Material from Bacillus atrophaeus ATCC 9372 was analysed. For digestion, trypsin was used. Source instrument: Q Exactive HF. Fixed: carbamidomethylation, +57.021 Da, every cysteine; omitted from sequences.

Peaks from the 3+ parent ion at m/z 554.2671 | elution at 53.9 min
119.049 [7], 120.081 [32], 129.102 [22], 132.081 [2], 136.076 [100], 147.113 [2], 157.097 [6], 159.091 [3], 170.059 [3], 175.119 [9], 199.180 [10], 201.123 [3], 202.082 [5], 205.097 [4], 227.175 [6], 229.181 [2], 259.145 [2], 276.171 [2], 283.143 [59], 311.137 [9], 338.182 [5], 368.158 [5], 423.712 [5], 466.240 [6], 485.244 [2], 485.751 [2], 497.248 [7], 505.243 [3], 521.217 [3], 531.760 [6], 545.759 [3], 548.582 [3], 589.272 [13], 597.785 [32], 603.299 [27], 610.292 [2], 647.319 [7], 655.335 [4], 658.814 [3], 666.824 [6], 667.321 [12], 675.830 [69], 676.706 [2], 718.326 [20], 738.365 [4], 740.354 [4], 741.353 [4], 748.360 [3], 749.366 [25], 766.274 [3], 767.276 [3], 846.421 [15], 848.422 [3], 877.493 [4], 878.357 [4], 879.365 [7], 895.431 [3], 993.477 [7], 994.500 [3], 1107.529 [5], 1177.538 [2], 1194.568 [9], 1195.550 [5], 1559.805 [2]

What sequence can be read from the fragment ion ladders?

For the precursor at m/z 554.2671 in charge state 3+, the neutral mass is 1659.779 Da.

The y-ion series, read from the C-terminus, with a start of 19.018 (water plus a proton):
y1 175.119: +156.101 = R
y2 338.182: +163.063 = Y
y3 466.240: +128.058 = Q
y4 603.299: +137.059 = H
y5 718.326: +115.027 = D
y6 846.421: +128.095 = K
y8 1107.529: +261.108 = a gap that fits F + N (order open)
y9 1194.568: +87.039 = S
MH+ exceeds the last y ion by 466.22, corresponding to an open gap

In the b series, reading runs from the N-terminus and begins at a proton (1.007):
b2 311.137: +310.130 = a gap that fits F + Y (order open)
b3 368.158: +57.021 = G
b(n) 1195.550: +827.392 = an open gap
Delta (MH+ - H2O - last b): 447.23 = an open gap

Given the precursor mass, the b ion at 368.158 and the y ion at 1194.568 break bonds that are 99.07 apart: V

Sequence with mass gaps: <310.130>GVS<261.108>KDHQYR.

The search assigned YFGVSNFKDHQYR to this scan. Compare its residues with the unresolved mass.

YF accounts for the 310.130 gap (calc. 310.132).
NF accounts for the 261.108 gap (calc. 261.111).
The peptide's calculated mass is 1659.779 Da.

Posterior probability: 0.99
Annotated peaks:
- y1, 175.119
- y2, 338.182
- y3, 466.240
- y4, 603.299
- y5, 718.326
- y6, 846.421
- y6++, 423.712
- y7++, 497.248
- y8, 1107.529
- y9, 1194.568
- y9++, 597.785
- y10++, 647.319
- y11++, 675.830
- y12++, 749.366
- b2, 311.137
- b3, 368.158
- b10, 1195.550
- y8-NH3++, 545.759
- y11-H2O++, 666.824
- y11-NH3++, 667.321
- y12-H2O++, 740.354
- b10-H2O, 1177.538
- b10-H2O++, 589.272
- a2, 283.143
- int GV-CO, 129.102
- int GV, 157.097
- int SN, 202.082
- int FG, 205.097
- int FK, 276.171
- int NFKD, 505.243
- F immonium, 120.081
- Y immonium, 136.076